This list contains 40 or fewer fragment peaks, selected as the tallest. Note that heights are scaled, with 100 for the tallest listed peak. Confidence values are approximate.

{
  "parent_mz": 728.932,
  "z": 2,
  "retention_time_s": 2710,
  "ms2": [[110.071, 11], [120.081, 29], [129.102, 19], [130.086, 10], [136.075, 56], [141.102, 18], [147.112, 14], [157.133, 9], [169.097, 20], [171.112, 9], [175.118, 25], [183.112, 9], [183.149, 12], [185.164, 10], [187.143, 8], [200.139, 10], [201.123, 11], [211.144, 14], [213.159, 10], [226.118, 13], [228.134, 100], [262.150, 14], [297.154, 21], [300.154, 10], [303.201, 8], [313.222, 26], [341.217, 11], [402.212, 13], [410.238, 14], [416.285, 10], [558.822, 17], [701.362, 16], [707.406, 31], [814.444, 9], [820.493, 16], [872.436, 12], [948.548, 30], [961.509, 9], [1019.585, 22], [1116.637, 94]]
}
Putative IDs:
#1 GGLIPAGAIGYAIGVK (confident)
Modifications: none
Explained intensity: 74%
Neutral mass: 1455.849 Da
Stretches of unproven order: G1-L3, G7-A8, G10-A12, G14-V15
Assignments: y1 = 147.112, y3 = 303.201, y4 = 416.285, y7 = 707.406, y8 = 820.493, y10 = 948.548, y11 = 1019.585, y12 = 1116.637, y12++ = 558.822, b3 = 228.134, b4 = 341.217, y1-H2O = 129.102, y1-NH3 = 130.086, a3 = 200.139, a4 = 313.222, internal PA-CO = 141.102, internal PA = 169.097, internal GL = 171.112, internal IP-CO = 183.149, internal IP = 211.144, internal PAG = 226.118, internal PAGA = 297.154, internal PAGAI = 410.238, immonium Y = 136.075

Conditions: Conditions of this sample: organism: Homo sapiens; material: ancient dental calculus; protein fraction: insoluble (GuHCl). enzyme=trypsin.